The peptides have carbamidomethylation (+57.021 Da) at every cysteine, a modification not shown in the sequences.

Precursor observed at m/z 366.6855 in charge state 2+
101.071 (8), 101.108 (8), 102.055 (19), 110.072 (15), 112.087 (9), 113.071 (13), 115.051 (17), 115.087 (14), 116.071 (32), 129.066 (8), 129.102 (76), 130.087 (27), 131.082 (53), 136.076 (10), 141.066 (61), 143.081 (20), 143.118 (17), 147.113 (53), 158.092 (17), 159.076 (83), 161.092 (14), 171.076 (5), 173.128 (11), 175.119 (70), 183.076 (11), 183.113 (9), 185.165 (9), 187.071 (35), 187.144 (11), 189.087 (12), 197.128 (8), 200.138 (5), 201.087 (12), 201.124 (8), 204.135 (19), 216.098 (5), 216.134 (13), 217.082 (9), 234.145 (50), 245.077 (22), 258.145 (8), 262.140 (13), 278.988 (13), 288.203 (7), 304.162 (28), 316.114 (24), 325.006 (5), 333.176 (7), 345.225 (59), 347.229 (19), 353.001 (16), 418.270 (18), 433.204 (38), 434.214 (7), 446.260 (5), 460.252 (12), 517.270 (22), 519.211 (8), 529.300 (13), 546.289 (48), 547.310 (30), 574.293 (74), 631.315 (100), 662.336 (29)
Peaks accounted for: 112.087 -> immonium R-NH3 | 131.082 -> a2 | 141.066 -> b2-H2O | 158.092 -> y1-NH3 | 159.076 -> b2 | 175.119 -> y1 | 216.098 -> b3 | 288.203 -> y2 | 345.225 -> y3 | 460.252 -> y4 | 517.270 -> y5 | 574.293 -> y6 | 631.315 -> y7
Proposed peptide: TGGGDGLR [99%]
PTMs: none
Intensity explained: 38%
Backbone bonds with an ion: 7 of 7

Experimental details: Proteins were proteolysed with trypsin. Acquired on Q Exactive with HCD.